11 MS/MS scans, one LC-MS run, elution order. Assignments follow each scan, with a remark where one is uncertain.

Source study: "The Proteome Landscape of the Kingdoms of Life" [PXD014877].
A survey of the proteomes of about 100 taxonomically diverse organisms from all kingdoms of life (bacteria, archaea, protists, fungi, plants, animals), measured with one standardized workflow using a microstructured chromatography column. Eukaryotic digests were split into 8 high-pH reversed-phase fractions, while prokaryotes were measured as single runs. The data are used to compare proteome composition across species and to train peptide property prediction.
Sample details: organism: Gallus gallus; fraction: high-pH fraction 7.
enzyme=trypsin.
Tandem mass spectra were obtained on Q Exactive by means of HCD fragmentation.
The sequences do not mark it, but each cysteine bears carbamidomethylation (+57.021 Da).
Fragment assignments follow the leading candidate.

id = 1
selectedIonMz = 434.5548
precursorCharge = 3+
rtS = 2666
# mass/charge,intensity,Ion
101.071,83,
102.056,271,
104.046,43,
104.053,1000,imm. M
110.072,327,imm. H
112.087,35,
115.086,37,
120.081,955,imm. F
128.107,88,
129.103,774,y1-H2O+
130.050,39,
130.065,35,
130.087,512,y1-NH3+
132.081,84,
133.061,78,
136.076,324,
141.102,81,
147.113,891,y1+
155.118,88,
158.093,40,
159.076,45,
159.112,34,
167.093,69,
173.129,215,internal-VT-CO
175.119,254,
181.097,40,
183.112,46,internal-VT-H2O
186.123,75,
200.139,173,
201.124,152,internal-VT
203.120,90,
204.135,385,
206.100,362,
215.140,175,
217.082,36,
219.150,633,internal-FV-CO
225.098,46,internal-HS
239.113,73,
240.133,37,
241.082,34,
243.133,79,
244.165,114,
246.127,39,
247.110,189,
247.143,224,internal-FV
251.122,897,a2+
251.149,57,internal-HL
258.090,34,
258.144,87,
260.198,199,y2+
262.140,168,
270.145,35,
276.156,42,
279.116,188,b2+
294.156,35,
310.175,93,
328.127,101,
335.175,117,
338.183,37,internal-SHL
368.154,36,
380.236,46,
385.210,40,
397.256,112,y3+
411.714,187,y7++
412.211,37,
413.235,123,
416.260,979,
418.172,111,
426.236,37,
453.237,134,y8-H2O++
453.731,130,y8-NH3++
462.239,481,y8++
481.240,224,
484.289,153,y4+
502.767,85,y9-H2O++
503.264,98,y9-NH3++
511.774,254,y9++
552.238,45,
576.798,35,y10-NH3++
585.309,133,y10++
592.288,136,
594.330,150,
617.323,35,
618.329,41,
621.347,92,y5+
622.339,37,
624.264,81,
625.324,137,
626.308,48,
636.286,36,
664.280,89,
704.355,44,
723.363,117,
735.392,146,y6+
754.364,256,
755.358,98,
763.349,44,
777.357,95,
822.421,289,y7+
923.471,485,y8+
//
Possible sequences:
* MFVTSNHSHLK at M+1 | 99%

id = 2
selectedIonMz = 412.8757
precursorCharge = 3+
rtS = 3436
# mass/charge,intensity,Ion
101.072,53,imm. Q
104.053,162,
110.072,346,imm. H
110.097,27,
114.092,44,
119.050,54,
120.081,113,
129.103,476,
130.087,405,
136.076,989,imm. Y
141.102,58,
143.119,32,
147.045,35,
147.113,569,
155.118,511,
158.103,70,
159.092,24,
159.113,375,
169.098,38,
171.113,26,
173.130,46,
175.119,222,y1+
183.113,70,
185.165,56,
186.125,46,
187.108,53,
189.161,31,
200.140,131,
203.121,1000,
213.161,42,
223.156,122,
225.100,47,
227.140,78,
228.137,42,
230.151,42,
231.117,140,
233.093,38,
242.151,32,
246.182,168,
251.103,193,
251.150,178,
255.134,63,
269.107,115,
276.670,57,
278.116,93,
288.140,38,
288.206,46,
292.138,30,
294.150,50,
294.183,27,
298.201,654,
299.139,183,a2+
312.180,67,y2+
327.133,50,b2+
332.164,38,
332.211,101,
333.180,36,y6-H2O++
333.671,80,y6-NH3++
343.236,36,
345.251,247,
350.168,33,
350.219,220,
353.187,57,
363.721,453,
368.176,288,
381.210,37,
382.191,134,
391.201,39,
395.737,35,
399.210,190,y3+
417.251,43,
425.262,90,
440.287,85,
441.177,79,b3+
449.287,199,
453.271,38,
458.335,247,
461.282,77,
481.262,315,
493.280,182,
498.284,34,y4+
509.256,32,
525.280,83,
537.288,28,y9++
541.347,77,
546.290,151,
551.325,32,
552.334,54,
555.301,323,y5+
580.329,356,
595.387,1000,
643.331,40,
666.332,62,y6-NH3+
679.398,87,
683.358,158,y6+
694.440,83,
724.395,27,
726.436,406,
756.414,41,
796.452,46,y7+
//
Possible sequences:
* YYNLQGVSHR | 99%

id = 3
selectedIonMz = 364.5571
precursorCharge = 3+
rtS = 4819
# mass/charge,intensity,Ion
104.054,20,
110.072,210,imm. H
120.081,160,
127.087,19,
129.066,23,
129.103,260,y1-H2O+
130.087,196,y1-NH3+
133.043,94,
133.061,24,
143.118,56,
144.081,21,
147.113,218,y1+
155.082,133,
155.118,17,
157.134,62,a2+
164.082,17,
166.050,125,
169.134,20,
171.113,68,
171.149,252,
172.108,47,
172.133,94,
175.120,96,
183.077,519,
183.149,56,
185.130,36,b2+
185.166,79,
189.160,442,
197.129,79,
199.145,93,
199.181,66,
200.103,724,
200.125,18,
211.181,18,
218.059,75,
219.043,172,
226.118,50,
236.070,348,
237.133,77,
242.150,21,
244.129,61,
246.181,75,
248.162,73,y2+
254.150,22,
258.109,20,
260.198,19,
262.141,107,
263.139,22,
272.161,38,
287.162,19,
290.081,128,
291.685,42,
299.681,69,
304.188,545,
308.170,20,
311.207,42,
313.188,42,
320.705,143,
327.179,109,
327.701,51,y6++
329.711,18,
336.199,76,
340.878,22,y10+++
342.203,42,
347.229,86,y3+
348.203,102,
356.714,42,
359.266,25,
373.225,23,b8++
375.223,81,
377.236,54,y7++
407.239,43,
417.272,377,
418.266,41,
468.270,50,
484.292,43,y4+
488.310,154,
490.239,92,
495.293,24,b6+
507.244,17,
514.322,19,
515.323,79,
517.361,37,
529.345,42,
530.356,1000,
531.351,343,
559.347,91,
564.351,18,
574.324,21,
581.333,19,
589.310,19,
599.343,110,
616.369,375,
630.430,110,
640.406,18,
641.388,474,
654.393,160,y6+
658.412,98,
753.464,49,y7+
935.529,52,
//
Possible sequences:
* ALT[Dehydrated]AVGLHVTK | 40%

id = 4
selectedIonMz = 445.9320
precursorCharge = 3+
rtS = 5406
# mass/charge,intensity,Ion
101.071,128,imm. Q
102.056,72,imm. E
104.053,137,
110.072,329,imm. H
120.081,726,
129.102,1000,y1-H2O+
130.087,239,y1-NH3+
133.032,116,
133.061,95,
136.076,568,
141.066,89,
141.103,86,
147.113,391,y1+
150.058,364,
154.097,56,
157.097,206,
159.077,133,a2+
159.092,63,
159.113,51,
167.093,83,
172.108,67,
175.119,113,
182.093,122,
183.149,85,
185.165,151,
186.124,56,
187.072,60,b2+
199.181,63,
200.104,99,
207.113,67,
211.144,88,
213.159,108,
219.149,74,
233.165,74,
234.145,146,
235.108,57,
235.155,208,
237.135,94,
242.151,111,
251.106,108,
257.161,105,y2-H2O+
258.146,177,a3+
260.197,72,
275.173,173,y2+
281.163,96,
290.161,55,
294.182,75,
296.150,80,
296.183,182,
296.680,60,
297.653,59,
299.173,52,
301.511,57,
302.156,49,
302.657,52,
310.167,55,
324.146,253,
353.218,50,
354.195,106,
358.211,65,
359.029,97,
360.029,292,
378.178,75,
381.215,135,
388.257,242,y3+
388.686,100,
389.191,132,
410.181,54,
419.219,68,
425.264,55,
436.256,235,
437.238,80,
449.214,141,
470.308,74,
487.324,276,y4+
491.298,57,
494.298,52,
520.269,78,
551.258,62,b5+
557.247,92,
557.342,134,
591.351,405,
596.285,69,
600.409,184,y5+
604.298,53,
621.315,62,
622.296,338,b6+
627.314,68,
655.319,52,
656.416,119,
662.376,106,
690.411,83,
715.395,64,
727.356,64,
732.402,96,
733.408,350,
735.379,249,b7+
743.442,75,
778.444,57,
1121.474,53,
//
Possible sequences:
* GEVHQALIVLQK at M+1 | 99%

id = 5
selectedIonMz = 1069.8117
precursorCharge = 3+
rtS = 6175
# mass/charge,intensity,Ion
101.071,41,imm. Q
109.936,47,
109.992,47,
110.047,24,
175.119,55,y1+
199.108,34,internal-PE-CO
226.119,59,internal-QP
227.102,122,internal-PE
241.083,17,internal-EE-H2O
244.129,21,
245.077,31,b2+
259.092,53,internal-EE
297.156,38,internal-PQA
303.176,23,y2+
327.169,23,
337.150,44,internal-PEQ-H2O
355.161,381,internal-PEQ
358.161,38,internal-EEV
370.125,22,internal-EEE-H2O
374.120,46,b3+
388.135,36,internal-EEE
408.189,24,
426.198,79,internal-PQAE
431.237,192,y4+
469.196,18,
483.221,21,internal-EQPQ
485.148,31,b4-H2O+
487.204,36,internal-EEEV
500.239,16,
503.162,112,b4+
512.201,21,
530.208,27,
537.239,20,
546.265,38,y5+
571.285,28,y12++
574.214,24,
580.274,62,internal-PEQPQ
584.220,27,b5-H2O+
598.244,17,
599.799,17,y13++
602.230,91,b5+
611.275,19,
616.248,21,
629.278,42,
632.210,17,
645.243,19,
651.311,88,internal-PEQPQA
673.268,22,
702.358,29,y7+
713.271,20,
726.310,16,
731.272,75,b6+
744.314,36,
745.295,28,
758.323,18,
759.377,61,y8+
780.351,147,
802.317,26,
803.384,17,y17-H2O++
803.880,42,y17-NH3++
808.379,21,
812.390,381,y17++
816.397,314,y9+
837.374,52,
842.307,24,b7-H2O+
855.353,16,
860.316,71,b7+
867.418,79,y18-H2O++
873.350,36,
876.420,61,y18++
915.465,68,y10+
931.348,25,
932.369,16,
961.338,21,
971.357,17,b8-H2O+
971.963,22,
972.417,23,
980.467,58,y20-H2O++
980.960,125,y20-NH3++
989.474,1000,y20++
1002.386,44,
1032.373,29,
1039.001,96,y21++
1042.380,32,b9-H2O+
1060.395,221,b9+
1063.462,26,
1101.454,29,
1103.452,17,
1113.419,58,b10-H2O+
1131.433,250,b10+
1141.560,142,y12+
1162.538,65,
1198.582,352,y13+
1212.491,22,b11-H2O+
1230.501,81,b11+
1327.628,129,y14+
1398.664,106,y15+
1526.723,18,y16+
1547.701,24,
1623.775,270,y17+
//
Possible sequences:
* DEEEVEEEAAVPEQPQAEGPEVGGGVN[Deamidated]GAQR | 99%

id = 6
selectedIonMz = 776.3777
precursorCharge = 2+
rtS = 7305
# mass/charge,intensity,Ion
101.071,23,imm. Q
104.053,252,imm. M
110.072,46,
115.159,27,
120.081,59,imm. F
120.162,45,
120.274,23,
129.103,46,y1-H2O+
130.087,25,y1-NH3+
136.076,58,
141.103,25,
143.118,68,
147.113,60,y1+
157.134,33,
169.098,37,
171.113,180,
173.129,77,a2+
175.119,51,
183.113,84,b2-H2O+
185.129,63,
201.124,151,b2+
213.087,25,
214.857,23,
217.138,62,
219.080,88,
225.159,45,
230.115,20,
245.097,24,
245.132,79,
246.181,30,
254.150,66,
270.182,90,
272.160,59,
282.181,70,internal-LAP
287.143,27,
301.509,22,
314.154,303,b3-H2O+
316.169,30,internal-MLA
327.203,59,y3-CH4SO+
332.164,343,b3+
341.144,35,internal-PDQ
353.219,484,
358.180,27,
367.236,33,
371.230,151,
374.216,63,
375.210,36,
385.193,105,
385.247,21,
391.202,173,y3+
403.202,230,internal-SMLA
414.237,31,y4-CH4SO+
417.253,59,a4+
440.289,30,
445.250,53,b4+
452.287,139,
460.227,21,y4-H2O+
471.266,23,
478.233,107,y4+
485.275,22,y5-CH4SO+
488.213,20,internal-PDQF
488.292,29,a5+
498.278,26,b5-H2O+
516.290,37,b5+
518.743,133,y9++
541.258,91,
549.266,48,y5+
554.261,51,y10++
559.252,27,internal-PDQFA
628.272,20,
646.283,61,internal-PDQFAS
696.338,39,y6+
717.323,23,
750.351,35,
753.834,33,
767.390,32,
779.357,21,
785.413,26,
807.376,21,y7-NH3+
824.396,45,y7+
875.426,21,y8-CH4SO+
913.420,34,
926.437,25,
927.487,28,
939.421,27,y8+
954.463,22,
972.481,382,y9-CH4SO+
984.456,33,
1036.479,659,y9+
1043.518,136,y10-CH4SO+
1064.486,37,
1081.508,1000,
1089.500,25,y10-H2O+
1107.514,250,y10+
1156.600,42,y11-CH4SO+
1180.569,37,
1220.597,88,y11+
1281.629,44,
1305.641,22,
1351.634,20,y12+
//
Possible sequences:
* ISMLAPDQFASPM[Oxidation]K | 99%

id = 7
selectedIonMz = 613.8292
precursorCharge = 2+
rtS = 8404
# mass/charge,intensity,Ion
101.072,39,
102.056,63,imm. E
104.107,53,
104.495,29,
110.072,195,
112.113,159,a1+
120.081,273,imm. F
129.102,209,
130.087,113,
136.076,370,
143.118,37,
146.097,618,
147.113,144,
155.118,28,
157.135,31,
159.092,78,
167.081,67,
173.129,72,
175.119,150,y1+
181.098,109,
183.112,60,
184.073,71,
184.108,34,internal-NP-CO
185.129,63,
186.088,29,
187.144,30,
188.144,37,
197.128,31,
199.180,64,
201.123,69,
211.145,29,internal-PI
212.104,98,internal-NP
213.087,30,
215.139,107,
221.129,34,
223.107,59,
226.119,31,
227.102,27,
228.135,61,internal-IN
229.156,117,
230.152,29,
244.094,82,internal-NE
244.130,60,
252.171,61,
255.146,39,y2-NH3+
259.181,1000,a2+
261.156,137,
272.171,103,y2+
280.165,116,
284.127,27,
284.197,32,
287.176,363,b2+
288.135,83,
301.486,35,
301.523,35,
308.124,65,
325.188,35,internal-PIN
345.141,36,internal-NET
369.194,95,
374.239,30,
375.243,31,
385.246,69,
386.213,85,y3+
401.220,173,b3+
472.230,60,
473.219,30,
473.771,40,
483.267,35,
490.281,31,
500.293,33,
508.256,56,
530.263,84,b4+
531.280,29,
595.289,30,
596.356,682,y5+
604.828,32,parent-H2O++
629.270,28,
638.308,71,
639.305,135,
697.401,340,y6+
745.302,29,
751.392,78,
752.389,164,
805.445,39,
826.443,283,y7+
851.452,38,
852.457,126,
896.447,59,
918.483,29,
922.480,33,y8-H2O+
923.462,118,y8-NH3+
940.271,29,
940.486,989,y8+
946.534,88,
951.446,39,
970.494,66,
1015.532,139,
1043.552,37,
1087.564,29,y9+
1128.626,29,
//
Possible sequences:
* [Delta:H(2)C(2)]-IFNETPINPR | 80%

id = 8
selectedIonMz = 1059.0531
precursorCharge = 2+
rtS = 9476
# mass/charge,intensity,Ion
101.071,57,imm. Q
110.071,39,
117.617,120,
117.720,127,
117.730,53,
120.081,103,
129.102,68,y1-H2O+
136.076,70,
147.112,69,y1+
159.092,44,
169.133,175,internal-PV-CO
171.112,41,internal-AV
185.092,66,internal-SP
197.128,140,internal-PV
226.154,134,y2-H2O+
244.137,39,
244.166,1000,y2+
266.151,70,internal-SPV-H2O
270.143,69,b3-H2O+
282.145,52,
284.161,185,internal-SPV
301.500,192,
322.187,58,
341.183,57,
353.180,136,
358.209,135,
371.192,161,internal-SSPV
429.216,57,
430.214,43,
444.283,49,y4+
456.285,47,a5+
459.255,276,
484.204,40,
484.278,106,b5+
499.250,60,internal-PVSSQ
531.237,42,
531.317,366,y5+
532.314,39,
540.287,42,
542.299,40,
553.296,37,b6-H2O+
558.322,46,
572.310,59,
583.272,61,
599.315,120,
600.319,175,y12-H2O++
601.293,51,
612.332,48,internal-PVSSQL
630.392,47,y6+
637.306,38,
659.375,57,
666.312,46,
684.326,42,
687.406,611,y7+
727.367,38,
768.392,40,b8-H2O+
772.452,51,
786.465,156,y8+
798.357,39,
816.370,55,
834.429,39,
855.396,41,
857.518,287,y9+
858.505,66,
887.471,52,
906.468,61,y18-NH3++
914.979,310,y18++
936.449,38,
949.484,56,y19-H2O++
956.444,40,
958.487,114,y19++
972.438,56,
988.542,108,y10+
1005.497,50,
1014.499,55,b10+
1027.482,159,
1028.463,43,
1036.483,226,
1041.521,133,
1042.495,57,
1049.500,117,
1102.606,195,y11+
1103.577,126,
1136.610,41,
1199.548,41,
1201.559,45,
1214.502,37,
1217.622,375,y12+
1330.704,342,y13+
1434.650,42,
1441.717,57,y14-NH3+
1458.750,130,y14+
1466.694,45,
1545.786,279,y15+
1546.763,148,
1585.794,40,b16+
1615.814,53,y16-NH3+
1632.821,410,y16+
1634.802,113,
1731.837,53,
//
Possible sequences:
* LSSPVSSQLDNMAVGVSSLPK at M+1 | 99%

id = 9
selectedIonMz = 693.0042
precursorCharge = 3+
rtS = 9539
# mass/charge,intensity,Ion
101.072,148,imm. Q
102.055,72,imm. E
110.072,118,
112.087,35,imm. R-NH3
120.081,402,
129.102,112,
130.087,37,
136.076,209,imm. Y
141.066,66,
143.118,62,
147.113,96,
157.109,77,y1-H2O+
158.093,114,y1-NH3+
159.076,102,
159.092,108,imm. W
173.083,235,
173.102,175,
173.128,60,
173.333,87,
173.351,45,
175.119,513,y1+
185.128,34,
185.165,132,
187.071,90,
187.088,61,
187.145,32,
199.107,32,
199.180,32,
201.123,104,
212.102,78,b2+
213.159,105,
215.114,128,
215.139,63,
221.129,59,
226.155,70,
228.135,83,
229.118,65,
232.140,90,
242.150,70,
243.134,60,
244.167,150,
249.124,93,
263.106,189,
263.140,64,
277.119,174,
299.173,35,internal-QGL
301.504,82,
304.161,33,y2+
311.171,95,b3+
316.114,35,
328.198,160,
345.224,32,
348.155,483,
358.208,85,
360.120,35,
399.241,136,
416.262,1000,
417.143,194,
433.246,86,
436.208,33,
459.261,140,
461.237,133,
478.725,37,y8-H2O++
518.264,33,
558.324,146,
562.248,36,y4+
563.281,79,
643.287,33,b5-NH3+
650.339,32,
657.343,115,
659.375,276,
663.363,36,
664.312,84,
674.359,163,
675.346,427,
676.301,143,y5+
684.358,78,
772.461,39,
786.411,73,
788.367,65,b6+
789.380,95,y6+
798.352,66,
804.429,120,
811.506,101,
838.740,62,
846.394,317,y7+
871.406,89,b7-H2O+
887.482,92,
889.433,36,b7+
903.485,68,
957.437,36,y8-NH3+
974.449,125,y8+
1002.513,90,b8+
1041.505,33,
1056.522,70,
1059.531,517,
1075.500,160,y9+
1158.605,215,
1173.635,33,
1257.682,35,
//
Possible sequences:
* NPVWYQTLTQGLNEEQ[Deamidated]R | 98%

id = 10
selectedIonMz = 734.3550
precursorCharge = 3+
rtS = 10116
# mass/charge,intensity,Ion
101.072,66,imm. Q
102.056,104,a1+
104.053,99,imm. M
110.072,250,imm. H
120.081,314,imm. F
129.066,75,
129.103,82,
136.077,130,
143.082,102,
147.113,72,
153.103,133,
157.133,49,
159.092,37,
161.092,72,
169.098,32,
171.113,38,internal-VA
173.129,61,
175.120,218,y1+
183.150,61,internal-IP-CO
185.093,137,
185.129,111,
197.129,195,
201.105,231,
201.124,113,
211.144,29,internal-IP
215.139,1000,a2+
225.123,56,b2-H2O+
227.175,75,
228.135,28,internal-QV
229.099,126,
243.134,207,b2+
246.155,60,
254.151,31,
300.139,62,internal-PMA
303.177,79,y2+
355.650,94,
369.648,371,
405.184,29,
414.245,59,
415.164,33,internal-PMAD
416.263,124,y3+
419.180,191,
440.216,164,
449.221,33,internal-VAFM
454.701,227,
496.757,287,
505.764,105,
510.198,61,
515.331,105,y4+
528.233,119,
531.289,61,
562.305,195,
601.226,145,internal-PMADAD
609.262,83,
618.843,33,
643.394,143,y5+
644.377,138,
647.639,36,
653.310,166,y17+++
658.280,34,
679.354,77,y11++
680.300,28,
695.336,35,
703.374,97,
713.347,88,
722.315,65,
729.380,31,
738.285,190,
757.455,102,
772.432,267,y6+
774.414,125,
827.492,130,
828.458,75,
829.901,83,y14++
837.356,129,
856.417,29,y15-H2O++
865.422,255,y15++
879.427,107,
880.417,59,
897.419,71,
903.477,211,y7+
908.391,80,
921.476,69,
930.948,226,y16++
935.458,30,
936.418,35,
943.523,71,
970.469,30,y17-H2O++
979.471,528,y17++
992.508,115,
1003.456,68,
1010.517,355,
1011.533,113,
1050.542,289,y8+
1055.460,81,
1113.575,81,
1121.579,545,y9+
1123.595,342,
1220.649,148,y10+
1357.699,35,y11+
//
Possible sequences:
* EIPMADADHVAFMEQVLQR at M+1 | 99%

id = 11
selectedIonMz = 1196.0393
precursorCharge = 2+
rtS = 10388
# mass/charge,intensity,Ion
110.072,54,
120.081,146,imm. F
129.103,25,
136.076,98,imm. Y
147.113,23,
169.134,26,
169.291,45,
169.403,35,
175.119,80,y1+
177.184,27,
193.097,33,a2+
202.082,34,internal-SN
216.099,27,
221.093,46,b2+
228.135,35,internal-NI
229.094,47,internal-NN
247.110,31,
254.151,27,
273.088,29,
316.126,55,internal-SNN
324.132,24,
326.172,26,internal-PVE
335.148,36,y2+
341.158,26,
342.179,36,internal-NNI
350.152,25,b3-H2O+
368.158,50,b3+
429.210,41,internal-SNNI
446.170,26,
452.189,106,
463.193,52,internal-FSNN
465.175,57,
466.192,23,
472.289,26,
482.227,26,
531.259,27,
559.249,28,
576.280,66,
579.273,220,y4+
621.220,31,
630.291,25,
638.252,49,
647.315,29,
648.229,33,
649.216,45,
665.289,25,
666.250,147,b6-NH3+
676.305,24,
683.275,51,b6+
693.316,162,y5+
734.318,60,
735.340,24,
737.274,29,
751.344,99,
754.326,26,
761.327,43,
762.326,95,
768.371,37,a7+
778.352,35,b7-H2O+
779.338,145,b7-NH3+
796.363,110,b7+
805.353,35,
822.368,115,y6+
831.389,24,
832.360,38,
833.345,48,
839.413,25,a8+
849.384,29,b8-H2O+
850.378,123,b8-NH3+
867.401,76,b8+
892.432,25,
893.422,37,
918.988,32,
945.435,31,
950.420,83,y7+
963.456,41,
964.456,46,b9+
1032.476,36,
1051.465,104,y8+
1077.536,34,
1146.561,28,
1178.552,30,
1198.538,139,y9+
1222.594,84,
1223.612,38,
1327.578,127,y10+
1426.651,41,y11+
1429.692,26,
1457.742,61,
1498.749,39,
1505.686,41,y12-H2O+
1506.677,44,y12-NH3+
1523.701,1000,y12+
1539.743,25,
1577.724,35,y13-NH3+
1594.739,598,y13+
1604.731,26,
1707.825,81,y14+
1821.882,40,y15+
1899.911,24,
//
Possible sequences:
* GYFSNNIAPVEFTQENPFCR at M+1 | 90%